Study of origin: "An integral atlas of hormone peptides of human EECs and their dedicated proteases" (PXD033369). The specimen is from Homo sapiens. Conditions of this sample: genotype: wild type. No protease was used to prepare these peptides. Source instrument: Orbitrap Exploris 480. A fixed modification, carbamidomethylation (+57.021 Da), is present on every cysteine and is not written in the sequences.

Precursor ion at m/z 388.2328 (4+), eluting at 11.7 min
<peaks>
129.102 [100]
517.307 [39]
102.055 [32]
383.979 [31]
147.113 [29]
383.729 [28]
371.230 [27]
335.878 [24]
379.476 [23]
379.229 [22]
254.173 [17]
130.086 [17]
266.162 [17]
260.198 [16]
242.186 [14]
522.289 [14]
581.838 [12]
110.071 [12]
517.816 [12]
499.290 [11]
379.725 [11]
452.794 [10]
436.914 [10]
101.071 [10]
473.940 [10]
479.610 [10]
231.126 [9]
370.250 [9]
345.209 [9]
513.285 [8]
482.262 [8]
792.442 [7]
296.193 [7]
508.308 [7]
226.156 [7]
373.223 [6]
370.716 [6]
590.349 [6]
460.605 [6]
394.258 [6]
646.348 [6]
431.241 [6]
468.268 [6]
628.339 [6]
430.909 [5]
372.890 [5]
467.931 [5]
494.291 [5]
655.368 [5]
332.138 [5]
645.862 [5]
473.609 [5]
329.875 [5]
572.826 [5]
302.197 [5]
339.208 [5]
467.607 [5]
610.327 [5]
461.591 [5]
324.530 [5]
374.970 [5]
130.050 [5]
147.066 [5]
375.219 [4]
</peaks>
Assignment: LKHKPKATEEQLK (0.99)
Modifications: none
Chemical formula: C69H120N20O20
Precursor error: +2.1 ppm
Explained intensity: 68%
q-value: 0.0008
Protein: Albumin (ALB, P02769)
Location: 556-568
Protein's organism: Bos taurus
Measured neutral mass: 1548.902 Da
Residues the ladder does not order: H3-K4, P5-T8
Fragment matches: y1-H2O at 129.102, y4 at 517.307, imm. E at 102.055, parent-NH3^4 at 383.979, y1 at 147.113, parent-H2O^4 at 383.729, y3-NH3 at 371.230, b4^2 at 254.173, y1-NH3 at 130.086, internal-KH at 266.162, y2 at 260.198, b2 at 242.186, y9^2 at 522.289, b10^2 at 581.838, imm. H at 110.071, y4-H2O at 499.290, b8^2 at 452.794, y11^3 at 436.914, imm. Q at 101.071, y12^3 at 479.610, b9^3 at 345.209, y9-H2O^2 at 513.285, b9-H2O^2 at 508.308, internal-KP at 226.156, internal-KHK at 394.258, y5 at 646.348, b11^3 iso1 at 431.241, y5-H2O at 628.339, b11^3 at 430.909, b11^2 at 645.862, b10-H2O^2 at 572.826, b8^3 at 302.197